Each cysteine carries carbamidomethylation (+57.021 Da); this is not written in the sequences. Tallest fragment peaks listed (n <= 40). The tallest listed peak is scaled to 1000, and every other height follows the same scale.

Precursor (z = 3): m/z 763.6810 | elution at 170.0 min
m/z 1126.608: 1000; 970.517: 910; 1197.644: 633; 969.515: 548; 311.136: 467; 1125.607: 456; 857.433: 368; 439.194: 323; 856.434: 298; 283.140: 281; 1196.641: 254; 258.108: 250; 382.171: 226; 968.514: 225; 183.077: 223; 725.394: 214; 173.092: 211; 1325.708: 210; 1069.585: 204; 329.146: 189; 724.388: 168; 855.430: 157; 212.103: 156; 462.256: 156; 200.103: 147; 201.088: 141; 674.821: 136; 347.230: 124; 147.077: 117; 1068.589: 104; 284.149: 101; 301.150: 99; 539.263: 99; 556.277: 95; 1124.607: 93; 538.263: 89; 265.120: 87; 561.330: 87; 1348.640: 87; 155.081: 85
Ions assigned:
147.077 a2+
674.821 y12++
1348.640 y12+
Leading candidate: SSPYDFMLPSEAHFADYVGR
Posterior probability: 60%
Close rivals: none
Apparently also in the isolation window: EAGAAGVLMYVDSLK (2+), giving b2+ 201.088, b3+ 258.108, b4+ 329.146, y3+ 347.230, y4+ 462.256, b7+ 556.277, y6+ 724.388, y7+ 855.430, y8+ 968.514, y10+ 1124.607

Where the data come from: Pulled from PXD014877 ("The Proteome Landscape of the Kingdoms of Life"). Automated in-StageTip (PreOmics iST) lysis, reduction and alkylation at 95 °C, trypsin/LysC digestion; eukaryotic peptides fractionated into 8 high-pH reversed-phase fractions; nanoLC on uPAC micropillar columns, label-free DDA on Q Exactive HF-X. Sample conditions: organism: Gallus gallus; fraction: high-pH fraction 7. The digesting enzyme was trypsin. The fragments were produced by HCD.